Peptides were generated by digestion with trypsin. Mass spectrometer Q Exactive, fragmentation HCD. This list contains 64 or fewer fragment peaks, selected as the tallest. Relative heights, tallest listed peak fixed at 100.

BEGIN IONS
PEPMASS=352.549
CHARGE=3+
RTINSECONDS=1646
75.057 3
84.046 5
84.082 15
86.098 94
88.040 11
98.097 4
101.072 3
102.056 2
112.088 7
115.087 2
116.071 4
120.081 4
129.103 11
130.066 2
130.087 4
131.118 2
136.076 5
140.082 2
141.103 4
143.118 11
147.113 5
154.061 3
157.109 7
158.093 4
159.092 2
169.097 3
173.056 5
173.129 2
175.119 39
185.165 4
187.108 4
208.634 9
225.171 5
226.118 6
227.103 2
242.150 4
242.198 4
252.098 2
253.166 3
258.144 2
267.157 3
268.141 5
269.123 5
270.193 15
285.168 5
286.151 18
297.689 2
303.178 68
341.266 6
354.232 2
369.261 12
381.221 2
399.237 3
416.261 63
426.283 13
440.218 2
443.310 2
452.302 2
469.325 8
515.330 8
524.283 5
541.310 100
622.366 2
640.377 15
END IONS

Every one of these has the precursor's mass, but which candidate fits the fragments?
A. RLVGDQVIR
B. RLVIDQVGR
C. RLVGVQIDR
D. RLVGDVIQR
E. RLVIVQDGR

Choose D, RLVGDVIQR.

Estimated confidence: confident
Peak annotations:
541.31 → b5
86.10 → immonium L/I
303.18 → y2
416.26 → y3
175.12 → y1
286.15 → y2-NH3
270.19 → b2
640.38 → b6
426.28 → b4
369.26 → b3
88.04 → immonium D
208.63 → y3++
515.33 → y4
157.11 → y1-H2O
112.09 → immonium R-NH3
341.27 → a3
285.17 → y2-H2O
84.05 → immonium Q-NH3
173.06 → internal-GD
524.28 → b5-NH3
158.09 → y1-NH3
242.20 → a2
242.15 → internal-IQ
101.07 → immonium Q
253.17 → b2-NH3
399.24 → y3-NH3
622.37 → b6-H2O